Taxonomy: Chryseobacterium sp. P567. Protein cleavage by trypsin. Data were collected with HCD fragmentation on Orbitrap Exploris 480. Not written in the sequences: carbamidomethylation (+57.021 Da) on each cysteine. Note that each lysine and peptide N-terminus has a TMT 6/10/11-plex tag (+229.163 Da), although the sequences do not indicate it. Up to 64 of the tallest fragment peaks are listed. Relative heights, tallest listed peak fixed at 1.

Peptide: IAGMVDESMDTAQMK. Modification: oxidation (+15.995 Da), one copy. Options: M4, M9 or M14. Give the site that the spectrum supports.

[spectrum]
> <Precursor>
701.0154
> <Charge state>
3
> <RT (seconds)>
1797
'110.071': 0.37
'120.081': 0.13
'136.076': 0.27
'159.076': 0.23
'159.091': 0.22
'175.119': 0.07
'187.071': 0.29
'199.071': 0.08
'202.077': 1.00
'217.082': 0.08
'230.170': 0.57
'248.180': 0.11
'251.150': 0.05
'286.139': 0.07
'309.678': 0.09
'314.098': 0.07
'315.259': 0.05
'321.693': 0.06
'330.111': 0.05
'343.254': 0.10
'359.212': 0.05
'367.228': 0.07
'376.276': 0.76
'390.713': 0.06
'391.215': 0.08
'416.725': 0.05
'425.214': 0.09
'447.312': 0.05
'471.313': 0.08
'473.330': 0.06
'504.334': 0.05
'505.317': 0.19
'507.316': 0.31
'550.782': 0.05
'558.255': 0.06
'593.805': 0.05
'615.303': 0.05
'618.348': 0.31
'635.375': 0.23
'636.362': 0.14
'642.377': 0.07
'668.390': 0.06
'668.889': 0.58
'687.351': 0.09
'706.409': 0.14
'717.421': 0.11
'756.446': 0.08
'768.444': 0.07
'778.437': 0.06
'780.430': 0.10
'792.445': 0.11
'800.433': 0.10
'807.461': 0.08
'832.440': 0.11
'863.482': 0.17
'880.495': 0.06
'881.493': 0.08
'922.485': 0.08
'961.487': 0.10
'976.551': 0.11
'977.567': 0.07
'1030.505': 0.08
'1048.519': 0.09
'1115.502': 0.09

Supporting ion data: b5+ at 717.421, b6+ at 832.440 and b7+ at 961.487. Fit: M4, not M9. Agreement with y2+ at 507.316, b4+ at 618.348 and y3+ at 635.375 is found for M4 but not for M14. The peptide is IAGM(ox)VDESMDTAQMK, with the modification on M4.

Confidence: 99%
Peak assignments: 230.170 cleaved tag; 309.678 y3-NH3++; 315.259 a1+; 343.254 b1+; 376.276 y1+; 471.313 b3+; 507.316 y2+; 618.348 b4+; 635.375 y3+; 706.409 y4+; 717.421 b5+; 768.444 b6-CH4SO+; 807.461 y5+; 832.440 b6+; 922.485 y6+; 961.487 b7+; 1030.505 b8-H2O+; 1048.519 b8+